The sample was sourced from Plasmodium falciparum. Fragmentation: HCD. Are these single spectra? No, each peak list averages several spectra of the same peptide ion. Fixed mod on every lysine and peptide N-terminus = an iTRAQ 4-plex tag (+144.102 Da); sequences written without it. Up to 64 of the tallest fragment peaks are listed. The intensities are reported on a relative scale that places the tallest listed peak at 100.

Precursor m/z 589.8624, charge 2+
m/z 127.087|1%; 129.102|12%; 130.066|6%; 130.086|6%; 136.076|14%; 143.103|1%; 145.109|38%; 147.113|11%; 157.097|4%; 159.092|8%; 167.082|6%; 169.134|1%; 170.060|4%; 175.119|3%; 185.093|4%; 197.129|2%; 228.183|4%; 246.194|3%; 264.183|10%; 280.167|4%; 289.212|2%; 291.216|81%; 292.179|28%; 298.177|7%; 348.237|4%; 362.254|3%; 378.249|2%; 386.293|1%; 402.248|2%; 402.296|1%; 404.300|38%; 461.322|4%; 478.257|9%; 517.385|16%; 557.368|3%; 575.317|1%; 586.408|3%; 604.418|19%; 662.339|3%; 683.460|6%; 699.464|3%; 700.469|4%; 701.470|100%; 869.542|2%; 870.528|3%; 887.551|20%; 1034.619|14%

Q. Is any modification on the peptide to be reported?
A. No.

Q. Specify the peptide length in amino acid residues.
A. Residues: 7.

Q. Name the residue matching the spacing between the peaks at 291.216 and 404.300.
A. The residue matching the gap of 113.084 is leucine or isoleucine (L/I), residue mass 113.084.

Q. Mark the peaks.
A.
145.109	intact tag
157.097	int PS-CO
159.092	imm. W
167.082	int PS-H2O
185.093	int PS
264.183	a1+
280.167	int PSL-H2O
291.216	y1+
292.179	b1+
298.177	int PSL
386.293	y2-H2O+
404.300	y2+
478.257	b2+
517.385	y3+
575.317	b3+
586.408	y4-H2O+
604.418	y4+
662.339	b4+
683.460	y5-H2O+
701.470	y5+
869.542	y6-H2O+
887.551	y6+

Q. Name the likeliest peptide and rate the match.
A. FWPSLLK
ID confidence: 99%

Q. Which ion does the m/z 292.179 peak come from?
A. The peak at m/z 292.179 belongs to b1+, i.e. the first residue (F), charge 1+.

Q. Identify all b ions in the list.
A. b1, b2, b3 and b4.

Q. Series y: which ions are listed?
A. y1, y2, y3, y4, y5 and y6.